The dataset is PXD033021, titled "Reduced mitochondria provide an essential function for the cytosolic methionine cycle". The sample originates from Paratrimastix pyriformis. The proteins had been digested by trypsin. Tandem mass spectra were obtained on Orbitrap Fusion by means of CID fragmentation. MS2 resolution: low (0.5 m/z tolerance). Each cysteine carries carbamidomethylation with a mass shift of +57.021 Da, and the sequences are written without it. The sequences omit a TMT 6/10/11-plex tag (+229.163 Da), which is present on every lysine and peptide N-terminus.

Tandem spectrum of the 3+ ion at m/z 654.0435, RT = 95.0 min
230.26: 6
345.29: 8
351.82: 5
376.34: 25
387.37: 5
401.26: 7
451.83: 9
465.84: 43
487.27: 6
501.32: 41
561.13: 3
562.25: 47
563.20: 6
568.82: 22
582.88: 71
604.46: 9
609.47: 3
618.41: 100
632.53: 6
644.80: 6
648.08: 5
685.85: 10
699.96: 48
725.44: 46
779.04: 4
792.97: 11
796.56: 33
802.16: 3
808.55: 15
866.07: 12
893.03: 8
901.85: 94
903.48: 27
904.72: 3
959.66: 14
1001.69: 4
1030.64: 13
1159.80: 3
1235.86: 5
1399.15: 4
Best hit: DKVEAYAYWK - 0.99
Modifications: only the fixed ones
Monoisotopic mass: 1959.1074 Da
Error: +0.6 ppm
Bond coverage: 9 of 9
Source protein: EGF-like domain-containing protein (PAPYR_3801, A0ABQ8ULK1)
Residues: 325-334
Organism: Paratrimastix pyriformis
Neutral mass: 1959.109 Da
Peak identities: 618.41 = b7^2, 582.88 = b6^2, 699.96 = b8^2, 562.25 = y2, 725.44 = y3, 465.84 = b4^2, 501.32 = b5^2, 796.56 = y4, 376.34 = y1, 808.55 = y9^2, 959.66 = y5, 1030.64 = y6, 792.97 = b9^2, 345.29 = b1, 401.26 = b3^2, 563.20 = y2 M+1, 648.08 = prec-18^3, 1235.86 = b7, 351.82 = b2^2, 1001.69 = b5, 1159.80 = y7, 609.47 = b7-18^2